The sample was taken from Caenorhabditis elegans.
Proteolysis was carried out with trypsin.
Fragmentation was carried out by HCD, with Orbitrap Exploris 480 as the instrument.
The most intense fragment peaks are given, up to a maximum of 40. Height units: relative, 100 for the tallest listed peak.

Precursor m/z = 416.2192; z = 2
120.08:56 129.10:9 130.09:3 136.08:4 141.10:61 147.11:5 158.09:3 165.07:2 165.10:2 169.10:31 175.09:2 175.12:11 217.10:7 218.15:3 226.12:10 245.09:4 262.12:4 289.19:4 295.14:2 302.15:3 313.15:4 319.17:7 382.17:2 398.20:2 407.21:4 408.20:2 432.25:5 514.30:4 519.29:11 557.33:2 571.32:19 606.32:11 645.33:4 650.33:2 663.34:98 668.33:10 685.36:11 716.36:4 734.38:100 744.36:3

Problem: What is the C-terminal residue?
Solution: That is arginine (R).

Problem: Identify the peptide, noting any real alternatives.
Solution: {"PAGSSIGSR": "almost certain"}

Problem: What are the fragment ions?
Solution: 141.10 a2 | 158.09 y1-NH3 | 169.10 b2 | 175.12 y1 | 226.12 b3 | 295.14 b4-H2O | 302.15 y3-NH3 | 313.15 b4 | 319.17 y3 | 382.17 b5-H2O | 407.21 p-H2O(2+) | 432.25 y4 | 519.29 y5 | 606.32 y6 | 645.33 y7-H2O | 663.34 y7 | 716.36 y8-H2O | 734.38 y8

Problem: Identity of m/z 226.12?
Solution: What appears at m/z 226.12 is b3, namely the first 3 residues (PAG), charge 1+.

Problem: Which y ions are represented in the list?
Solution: y1, y3, y4, y5, y6, y7 and y8.

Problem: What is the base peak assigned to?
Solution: Ion: y8. m/z: 734.38. Corresponds to the last 8 residues (AGSSIGSR), charge 1+.

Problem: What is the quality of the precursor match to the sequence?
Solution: Calculated m/z: 416.2196; error: -0.9 ppm.